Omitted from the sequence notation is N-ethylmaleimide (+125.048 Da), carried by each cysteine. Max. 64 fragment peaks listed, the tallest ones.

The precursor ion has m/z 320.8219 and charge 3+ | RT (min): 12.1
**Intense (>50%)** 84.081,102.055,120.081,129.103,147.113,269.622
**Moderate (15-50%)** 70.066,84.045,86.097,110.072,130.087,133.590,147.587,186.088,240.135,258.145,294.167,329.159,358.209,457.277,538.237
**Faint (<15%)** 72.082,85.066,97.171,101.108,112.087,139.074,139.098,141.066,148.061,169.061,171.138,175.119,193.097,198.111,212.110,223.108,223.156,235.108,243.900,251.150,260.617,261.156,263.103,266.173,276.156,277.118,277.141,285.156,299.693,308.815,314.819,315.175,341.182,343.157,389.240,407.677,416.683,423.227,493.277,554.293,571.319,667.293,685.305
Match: RHEDFEK
Est. probability: 99%
Formula: C41H61N13O14
Calculated monoisotopic mass: 959.4461 Da
Precursor error: -2.3 ppm
Intensity explained: 67%
Cleavages seen: 5 of 6
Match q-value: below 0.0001
Protein: Karst, isoform E (kst, A8JNJ6)
Protein positions: 3611-3617
Organism: Drosophila melanogaster
Order taken from the database: R1-H2
Assigned peaks:
84.045: immonium E-H2O
84.081: immonium K-NH3
101.108: immonium K
102.055: immonium E
110.072: immonium H
112.087: immonium R-NH3
120.081: immonium F
129.103: y1-H2O+
130.087: y1-NH3+
139.074: b2-NH3++
147.113: y1+
147.587: b2++
212.110: b3++
235.108: int. DF-CO
258.145: y2-H2O+
260.617: b4-H2O++
263.103: int. DF
266.173: a2+
269.622: b4++
276.156: y2+
277.118: int. FE
277.141: b2-NH3+
294.167: b2+
314.819: precursor-H2O+++
343.157: b5++
407.677: b6++
423.227: y3+
538.237: b4+
667.293: y5+
685.305: b5+

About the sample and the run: Sample origin: Drosophila melanogaster. Recorded for this sample: strain: S2R+; material: cells; genotype: control knockdown (lacZ dsRNA). The proteins had been digested by trypsin. Note that the data were acquired on Q Exactive Plus with HCD fragmentation.